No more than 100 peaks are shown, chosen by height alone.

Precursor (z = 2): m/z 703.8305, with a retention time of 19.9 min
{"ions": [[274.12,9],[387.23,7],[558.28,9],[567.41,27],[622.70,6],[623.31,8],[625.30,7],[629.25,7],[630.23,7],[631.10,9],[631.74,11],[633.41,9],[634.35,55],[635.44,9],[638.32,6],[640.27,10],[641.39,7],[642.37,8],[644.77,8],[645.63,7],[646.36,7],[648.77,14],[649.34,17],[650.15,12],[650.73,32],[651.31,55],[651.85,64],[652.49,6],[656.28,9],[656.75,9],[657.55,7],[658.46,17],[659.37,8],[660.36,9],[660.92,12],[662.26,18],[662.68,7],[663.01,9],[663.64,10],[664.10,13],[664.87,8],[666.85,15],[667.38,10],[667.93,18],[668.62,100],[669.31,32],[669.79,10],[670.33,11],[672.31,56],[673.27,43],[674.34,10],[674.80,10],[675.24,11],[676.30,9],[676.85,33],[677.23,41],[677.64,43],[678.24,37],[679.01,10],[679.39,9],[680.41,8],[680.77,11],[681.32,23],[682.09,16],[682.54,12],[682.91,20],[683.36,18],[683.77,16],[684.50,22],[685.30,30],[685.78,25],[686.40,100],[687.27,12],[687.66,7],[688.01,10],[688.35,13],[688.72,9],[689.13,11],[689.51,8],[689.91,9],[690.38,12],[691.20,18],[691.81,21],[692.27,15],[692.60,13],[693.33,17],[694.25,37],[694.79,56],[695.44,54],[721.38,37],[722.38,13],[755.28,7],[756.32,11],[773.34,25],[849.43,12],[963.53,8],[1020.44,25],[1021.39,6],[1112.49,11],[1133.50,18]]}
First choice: SE(cam)LGNQSPSTSSR [35%]; (cam)-SELGNQSPSTSSR [35%]
Observed mass: 1405.646 Da
Peak assignments (first sequence):
ion	m/z
b2	274.12
b3	387.23
b5	558.28
y11(2+)	567.41
y6	634.35
y6+i	635.44
y12(2+)	660.36
b6-NH3	669.31
b6	686.40
b6+i	687.27
precursor-H2O(2+)	694.79
y7	721.38
y7+i	722.38
b7-H2O	755.28
b7-NH3	756.32
b7	773.34
y8	849.43
y9	963.53
y10	1020.44
y10+i	1021.39
y11	1133.50

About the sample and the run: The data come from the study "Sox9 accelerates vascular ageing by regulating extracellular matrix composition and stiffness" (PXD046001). The sample is from Homo sapiens. The sample: strain: primary aortic vascular smooth muscle cells; material: decellularized extracellular matrix; genotype: control; cell state: replicatively senescent (late passage). Digestion was done with trypsin. MS/MS acquired on Orbitrap Fusion Lumos. Fragments were measured at unit resolution, so match them within 0.5 m/z.